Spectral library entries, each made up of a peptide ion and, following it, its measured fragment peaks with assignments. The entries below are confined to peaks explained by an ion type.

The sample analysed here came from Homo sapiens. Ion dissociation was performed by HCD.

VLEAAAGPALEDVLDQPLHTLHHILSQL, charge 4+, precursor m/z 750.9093
132.102 9 y1+
169.097 11 internal PA
185.165 100 a2+
187.144 18 internal TL-CO
201.087 11 internal EA
213.160 71 b2+
215.139 13 internal TL
216.098 15 internal SQ
226.119 28 internal QP
242.150 16 y2-H2O+
243.133 24 y2-NH3+
272.124 17 internal EAA
297.155 14 internal AAGP
314.172 17 internal LEA
342.204 22 b3+
347.191 9 y3+
358.161 9 internal LED
385.206 10 internal LEAA
411.222 12 internal PALE
413.243 10 b4+
484.278 21 b5+
526.250 10 internal PALED
555.314 16 b6+
612.336 30 b7+
704.905 15 y12++
710.415 20 y6+
759.932 11 y13-H2O++
760.424 28 y13-NH3++
768.940 10 y13++
780.427 27 b9+
797.102 19 y21+++
817.447 11 y14-H2O++
817.942 16 y14-NH3++
826.447 24 y14++
847.481 9 y7+
882.991 42 y15++
932.529 18 y16++
981.021 10 y17-H2O++
981.521 15 y17-NH3++
990.039 41 y17++
1045.557 13 y18-H2O++
1046.055 20 y18-NH3++
1054.563 44 y18++
1111.105 20 y19++
1137.585 11 b12+
1146.629 10 y20++
1195.153 16 y21++
1223.672 16 y22++
1408.812 18 y12+
Assignment confidence: 99%

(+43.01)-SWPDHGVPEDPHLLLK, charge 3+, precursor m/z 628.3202
103.050 5 a1+
110.071 18 immonium H
129.102 24 y1-H2O+
130.086 22 y1-NH3+
131.045 7 b1+
147.113 33 y1+
159.092 100 immonium W
199.108 7 internal PE-CO
207.124 5 internal PH-CO
227.103 6 internal PE
235.119 23 internal PH
260.197 13 y2+
294.156 9 internal HGV
299.114 11 b2-H2O+
342.130 15 internal PED
348.203 8 internal PHL
350.146 11 internal PDH
360.742 8 y6++
373.281 10 y3+
407.168 12 internal PDHG
461.287 15 internal PHLL
486.365 16 y4+
506.236 49 internal PDHGV
574.371 15 internal PHLLL
623.425 15 y5+
689.325 5 internal PEDPHL
720.478 51 y6+
723.286 9 b6+
822.354 22 b7+
835.506 10 y7+
1061.599 35 y9+
1163.476 8 b10+
Assignment confidence: 99%